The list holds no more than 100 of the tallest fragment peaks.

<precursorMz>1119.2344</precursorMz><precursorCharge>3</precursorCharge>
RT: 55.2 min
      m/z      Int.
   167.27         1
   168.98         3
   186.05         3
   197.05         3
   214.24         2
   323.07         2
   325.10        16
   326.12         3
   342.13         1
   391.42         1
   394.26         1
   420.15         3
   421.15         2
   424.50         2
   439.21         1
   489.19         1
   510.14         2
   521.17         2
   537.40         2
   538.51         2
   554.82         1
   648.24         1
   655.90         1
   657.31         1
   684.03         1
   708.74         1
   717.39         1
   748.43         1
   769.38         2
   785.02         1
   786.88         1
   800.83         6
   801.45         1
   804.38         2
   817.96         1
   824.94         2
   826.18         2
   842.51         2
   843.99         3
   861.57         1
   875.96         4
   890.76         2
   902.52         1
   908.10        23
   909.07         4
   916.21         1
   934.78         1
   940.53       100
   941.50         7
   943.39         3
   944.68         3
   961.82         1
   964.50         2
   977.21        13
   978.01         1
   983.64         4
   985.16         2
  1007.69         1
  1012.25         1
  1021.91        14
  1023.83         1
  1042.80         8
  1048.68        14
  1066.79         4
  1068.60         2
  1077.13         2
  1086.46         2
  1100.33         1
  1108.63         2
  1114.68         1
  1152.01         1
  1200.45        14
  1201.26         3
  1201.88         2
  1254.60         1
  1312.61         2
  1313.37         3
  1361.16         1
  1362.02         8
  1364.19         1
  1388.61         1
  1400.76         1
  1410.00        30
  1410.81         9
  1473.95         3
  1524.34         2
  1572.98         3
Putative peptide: NVPVQPPPQPMEPGAPAPGEGAETRPSVPAQPR
P(correct): 0.90
PTMs: none
Formula: C146H231N43O46S
Precursor error: +1.0 ppm
Share of listed intensity explained: 57%
Backbone bonds with an ion: 8 of 32
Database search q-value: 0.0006
Observed mass: 3354.681 Da
Order not shown by the fragments: N1-V2, P3-V4, P7-Q9, P10-M11, P13-G14, A15-R33
Assigned peaks:
y19 2+ 944.68
y21 2+ 1021.91
y22 2+ 1086.46
y24 2+ 1200.45
y27 3+ 908.10
y28 2+ 1410.00
y29 2+ 1473.95
y31 3+ 1048.68
b2 214.24
b5 538.51
y22-H2O 2+ 1077.13
b2-NH3 197.05
a2 186.05
y28 3+ or b9-NH3 940.53
y29-H2O 3+ or y29-NH3 3+ 977.21

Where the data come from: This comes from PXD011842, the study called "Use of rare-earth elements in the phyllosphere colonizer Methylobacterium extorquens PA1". The origin of the sample is Methylorubrum extorquens PA1. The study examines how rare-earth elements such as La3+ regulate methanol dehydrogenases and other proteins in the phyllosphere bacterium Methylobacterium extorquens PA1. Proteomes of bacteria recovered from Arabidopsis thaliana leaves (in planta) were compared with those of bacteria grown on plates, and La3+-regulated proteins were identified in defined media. Experimental condition: strain: PA1; material: bacterial cells; setting: in planta (Arabidopsis thaliana phyllosphere). The proteins underwent trypsin digestion. Acquisition details: instrument Orbitrap Fusion, fragmentation HCD. The fragment scans are low resolution (about ±0.5 m/z).